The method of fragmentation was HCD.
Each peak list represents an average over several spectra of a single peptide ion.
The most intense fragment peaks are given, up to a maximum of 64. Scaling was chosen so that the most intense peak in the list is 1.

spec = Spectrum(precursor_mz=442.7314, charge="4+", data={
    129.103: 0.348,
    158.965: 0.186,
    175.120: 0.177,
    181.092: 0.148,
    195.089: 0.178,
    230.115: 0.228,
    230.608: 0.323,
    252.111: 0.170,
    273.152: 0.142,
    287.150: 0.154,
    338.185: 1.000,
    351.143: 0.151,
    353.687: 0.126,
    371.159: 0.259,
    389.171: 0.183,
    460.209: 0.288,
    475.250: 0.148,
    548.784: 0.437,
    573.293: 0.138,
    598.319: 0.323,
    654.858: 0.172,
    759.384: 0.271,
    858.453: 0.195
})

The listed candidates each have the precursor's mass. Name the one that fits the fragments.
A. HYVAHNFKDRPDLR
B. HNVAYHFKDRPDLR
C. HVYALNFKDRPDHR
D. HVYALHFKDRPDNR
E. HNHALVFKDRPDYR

E

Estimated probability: 0.99
Explained peaks: 175.12 y1, 195.09 b3²⁺, 230.61 b4²⁺, 252.11 b2, 287.15 b5²⁺, 338.19 y2, 353.69 y5²⁺, 371.16 b3-H2O, 389.17 b3, 460.21 b4, 475.25 y7²⁺, 548.78 y8²⁺, 573.29 b5, 598.32 y9²⁺, 654.86 y10²⁺